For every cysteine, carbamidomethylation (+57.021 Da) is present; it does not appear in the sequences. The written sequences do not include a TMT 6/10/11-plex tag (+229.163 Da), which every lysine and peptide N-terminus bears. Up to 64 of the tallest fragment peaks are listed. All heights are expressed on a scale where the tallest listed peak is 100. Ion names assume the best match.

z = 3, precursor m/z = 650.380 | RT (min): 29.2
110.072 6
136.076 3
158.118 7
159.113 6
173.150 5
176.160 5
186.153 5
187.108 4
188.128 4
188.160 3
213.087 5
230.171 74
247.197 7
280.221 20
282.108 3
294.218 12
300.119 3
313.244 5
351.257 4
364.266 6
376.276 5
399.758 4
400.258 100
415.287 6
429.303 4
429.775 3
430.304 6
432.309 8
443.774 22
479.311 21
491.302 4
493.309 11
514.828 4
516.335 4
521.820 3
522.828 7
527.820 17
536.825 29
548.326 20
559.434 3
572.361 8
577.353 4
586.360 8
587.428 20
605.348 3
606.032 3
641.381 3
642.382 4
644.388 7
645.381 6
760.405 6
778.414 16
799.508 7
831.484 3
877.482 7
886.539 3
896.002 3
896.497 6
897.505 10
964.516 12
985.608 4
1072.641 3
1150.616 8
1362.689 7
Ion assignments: 159.11 [SV-28 internal] | 187.11 [SV internal] | 213.09 [PD internal] | 230.17 [tag ion] | 282.11 [PDS-18 internal] | 294.22 [b1^2] | 300.12 [PDS internal] | 400.26 [b3^2] | 415.29 [GK internal] | 443.77 [b4^2] | 491.30 [y2] | 493.31 [b5^2] | 516.34 [TGK internal] | 527.82 [b6-18^2] | 536.83 [b6^2] | 548.33 [y3] | 559.43 [a1] | 577.35 [b7-18^2] | 586.36 [b7^2] | 587.43 [b1] | 645.38 [ETGK internal] | 760.41 [y5-18] | 778.41 [y5] | 799.51 [b3] | 877.48 [y6] | 886.54 [b4] | 964.52 [y7] | 985.61 [b5] | 1072.64 [b6] | 1150.62 [y9] | 1362.69 [y11]
Candidates, best first:
1. KPDSVSVETGKD (99%)
Calculated mass: 1948.1086 Da
Bond coverage: 8 of 11
Source protein: Myosin-binding protein C, fast-type (Mybpc2, Q5XKE0)
Peptide ends: one end was not made by the enzyme

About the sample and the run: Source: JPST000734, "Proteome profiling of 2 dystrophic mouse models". Species sampled: Mus musculus. Experimental condition: strain: C57BL/6 background; material: tibialis anterior muscle; health: mixed: healthy and Duchenne muscular dystrophy models; time: 16 weeks of age; multiplexed genotypes: wild type, mdx, mdx52 (3 mice each); fraction: IEF fraction 64. Proteins were proteolysed with trypsin. Peptides were fragmented with HCD and the spectra were recorded on Q Exactive.